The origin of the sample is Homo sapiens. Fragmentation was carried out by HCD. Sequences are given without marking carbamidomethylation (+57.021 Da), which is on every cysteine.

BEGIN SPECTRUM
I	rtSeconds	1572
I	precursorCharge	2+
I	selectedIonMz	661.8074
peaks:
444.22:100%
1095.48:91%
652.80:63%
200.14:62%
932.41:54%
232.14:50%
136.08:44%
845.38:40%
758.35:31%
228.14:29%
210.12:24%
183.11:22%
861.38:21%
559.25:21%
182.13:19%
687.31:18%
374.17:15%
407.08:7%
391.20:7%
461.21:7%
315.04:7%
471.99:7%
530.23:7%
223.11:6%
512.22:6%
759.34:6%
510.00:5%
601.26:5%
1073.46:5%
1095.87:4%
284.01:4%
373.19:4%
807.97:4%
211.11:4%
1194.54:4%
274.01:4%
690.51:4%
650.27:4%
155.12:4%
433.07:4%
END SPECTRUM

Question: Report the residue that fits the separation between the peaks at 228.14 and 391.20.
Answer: Observed 163.06, residue mass 163.06, matched to tyrosine (Y).

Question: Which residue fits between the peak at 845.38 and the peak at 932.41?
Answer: Observed difference: 87.03. Matching residue: serine (S). Residue mass: 87.03.

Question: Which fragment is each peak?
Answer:
  232.14 y2 +GR
  444.22 y4 +PD
  559.25 y5 +D
  687.31 y6 +Q
  758.35 y7 +A
  845.38 y8 +S
  932.41 y9 +S
  1095.48 y10 +Y
  1194.54 y11 +V
  228.14 b2 +QV
  391.20 b3 +Y
  210.12 b2-H2O
  211.11 b2-NH3
  373.19 b3-H2O
  374.17 b3-NH3
  461.21 b4-NH3
  861.38 b8-H2O
  1073.46 b10-H2O
  200.14 a2
  652.80 prec-H2O^2+
  136.08 imm(Y)

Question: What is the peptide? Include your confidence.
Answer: QVYSSAQDPDGR (99%)

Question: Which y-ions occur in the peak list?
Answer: y2, y4, y5, y6, y7, y8, y9, y10 and y11.

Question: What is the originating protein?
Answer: Noelin-3 (OLFM3, Q96PB7), residues 53 to 64.

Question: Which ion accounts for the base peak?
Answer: Peak m/z 444.22 -> y4: the last 4 residues (PDGR), charge 1+.